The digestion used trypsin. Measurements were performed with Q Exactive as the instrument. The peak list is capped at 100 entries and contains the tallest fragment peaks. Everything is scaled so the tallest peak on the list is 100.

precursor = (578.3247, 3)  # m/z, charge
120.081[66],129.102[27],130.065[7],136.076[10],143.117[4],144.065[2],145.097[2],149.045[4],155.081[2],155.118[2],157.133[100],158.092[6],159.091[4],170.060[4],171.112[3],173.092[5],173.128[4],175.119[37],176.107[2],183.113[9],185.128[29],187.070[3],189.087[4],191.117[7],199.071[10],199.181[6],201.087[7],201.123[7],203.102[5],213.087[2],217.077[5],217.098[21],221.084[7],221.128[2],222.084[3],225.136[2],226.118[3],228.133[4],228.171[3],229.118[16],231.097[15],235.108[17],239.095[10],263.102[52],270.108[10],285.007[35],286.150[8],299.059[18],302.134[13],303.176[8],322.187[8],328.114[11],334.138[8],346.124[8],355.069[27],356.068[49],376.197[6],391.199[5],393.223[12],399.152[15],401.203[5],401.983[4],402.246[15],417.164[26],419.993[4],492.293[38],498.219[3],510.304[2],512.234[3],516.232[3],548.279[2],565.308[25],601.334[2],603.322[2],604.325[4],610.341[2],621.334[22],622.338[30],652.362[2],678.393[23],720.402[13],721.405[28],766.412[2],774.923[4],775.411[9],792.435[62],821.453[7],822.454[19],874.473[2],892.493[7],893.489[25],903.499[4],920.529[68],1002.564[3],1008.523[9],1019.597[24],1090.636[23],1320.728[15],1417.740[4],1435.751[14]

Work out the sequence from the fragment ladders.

Charge 3+ and m/z 578.3247 put the neutral mass of the precursor at 1731.952 Da.

y series, read from the C-terminus, beginning at water plus a proton (19.018):
y1 175.119: +156.101 = R
y2 303.176: +128.057 = Q
y3 402.246: +99.070 = V
y4 565.308: +163.062 = Y
y5 678.393: +113.085 = L/I
y6 792.435: +114.042 = N
y7 920.529: +128.094 = K
y8 1019.597: +99.068 = V
y9 1090.636: +71.039 = A
y11 1320.728: +230.092 = possibly E + T, or M + V (order not shown)
y12 1435.751: +115.023 = D
From the last y ion to the whole peptide (MH+): 297.21 = an unresolved gap

Together the steps give {297.21}D{230.092}AVKNLYVQR, with each open stretch written as its mass. Any L could be I.

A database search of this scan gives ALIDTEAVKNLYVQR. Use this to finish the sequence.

297.21: ALI, 297.205 by calculation
230.092: TE, 230.090 by calculation
Calculated mass 1731.952 Da; observed 1731.952 Da.

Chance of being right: 0.99
Assigned peaks: 136.076: imm Y; 157.133: a2; 158.092: y1-NH3; 175.119: y1; 185.128: b2; 286.150: y2-NH3; 302.134: int(TEA); 303.176: y2; 328.114: int(DTE-H2O); 346.124: int(DTE); 391.199: int(NLY); 401.203: int(TEAV); 402.246: y3; 417.164: int(DTEA); 510.304: y8++; 548.279: y4-NH3; 565.308: y4; 601.334: y10-H2O++; 610.341: y10++; 678.393: y5; 766.412: y13-NH3++; 774.923: y13++; 775.411: y6-NH3; 792.435: y6; 822.454: y14-H2O++; 903.499: y7-NH3; 920.529: y7; 1002.564: y8-NH3; 1019.597: y8; 1090.636: y9; 1320.728: y11; 1417.740: y12-H2O; 1435.751: y12
Likely interfering peptide: FDATVEVAFR (2+, m/z 577.80): 263.102: b2; 322.187: y2; 334.138: b3; 393.223: y3; 492.293: y4; 621.334: y5; 720.402: y6; 821.453: y7; 892.493: y8